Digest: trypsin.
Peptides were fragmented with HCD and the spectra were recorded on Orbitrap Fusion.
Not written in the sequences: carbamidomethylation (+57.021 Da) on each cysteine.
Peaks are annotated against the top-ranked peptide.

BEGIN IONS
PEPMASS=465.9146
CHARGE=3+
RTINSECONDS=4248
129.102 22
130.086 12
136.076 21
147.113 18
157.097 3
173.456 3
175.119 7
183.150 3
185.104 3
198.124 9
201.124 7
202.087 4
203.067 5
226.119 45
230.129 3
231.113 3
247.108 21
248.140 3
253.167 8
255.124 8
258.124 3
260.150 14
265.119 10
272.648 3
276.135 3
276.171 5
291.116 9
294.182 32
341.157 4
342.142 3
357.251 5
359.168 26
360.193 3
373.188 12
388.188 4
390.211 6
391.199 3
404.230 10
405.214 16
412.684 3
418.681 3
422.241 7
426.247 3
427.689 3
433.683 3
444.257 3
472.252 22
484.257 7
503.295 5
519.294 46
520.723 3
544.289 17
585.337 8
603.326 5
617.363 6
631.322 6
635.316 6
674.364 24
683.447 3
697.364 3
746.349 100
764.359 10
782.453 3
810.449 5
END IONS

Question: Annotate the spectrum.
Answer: {"147.113": "y1", "294.182": "y2", "422.241": "y3", "519.294": "y4", "260.150": "y4^2", "764.359": "b6", "129.102": "y1-H2O", "130.086": "y1-NH3", "276.171": "y2-H2O", "404.230": "y3-H2O", "405.214": "y3-NH3", "388.188": "b3-H2O", "544.289": "b4-H2O", "272.648": "b4-H2O^2", "631.322": "b5-H2O", "746.349": "b6-H2O", "265.119": "a2", "198.124": "int PQ-CO", "203.067": "int SD", "226.119": "int PQ", "248.140": "int QF-CO", "276.135": "int QF", "341.157": "int RSD-H2O", "359.168": "int RSD", "373.188": "int PQF", "472.252": "int LRSD", "136.076": "immonium Y"}

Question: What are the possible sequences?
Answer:
  EYLRSDIPQFK (confidence 0.99)

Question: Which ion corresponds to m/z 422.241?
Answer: You are looking at y3 at m/z 422.241, which corresponds to the last 3 residues (QFK), charge 1+.

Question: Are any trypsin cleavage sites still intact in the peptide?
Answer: Number missed: 1, directly after R4.

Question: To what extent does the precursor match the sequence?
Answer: Theoretical m/z = 465.9137, thus error = +1.8 ppm.